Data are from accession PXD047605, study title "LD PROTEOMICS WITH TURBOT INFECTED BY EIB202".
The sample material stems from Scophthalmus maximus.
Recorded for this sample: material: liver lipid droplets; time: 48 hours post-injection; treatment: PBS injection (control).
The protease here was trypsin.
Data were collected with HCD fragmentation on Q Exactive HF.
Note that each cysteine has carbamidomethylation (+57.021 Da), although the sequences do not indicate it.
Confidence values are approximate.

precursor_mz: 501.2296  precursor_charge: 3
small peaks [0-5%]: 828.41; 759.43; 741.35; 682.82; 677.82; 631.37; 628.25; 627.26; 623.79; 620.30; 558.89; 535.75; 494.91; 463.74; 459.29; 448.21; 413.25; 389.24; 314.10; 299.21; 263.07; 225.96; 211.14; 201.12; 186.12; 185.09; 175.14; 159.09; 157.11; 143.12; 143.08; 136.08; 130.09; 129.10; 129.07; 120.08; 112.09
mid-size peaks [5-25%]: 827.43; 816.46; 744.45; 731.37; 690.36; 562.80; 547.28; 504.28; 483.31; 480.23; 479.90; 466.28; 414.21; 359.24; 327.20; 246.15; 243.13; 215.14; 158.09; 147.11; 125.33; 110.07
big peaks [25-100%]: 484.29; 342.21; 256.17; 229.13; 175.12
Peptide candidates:
1. M(ox)DDPTVHWSLER - 0.99
Modifications: oxidation on M1; Formula: C64H96N18O22S; Monoisotopic mass: 1500.6667 Da; Share of listed intensity explained: 40%; Cleavages seen: 8 of 11; Residues the ladder does not order: P4-T5, S9-E11
Assigned peaks:
* 175.12 = y1
* 562.80 = y9++
* 110.07 = immonium H
* 690.36 = y5
* 158.09 = y1-NH3
* 414.21 = y6++
* 480.23 = precursor-CH4SO+++ M+1
* 479.90 = precursor-CH4SO+++
* 827.43 = y6
* 504.28 = y4
* 314.10 = b3-CH4SO
* 157.11 = y1-H2O
* 677.82 = y11++
* 620.30 = y10++
* 159.09 = immonium W
* 263.07 = b2
* 112.09 = immonium R-NH3
* 463.74 = y7++